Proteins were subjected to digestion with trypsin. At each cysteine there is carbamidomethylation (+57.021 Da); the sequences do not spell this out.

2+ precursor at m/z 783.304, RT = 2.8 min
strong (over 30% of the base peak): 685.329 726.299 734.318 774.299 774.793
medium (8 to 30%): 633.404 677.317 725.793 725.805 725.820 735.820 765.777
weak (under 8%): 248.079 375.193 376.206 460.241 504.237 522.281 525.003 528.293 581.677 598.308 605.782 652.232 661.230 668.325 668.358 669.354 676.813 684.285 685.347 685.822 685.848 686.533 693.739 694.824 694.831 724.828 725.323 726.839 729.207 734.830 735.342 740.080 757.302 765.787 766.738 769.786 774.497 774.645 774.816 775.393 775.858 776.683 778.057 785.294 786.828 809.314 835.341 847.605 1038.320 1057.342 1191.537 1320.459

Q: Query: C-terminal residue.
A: Residue: arginine (R).

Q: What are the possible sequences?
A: QRKDS(+79.97)AS(+79.97)EEEAR - confident, 99%

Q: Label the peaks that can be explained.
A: 375.19 is y3, 504.24 is y4, 528.29 is b4, 668.36 is b6-H3PO4, 734.32 is prec-H3PO4^2, 774.30 is prec-H2O^2, 774.79 is prec-NH3^2, 835.34 is b7-H3PO4, 1038.32 is y8, 1320.46 is b10

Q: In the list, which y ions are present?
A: y3, y4 and y8.

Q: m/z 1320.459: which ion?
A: The peak at m/z 1320.459 comes from b10, that is, the first 10 residues (QRKDSASEEE), charge 1+.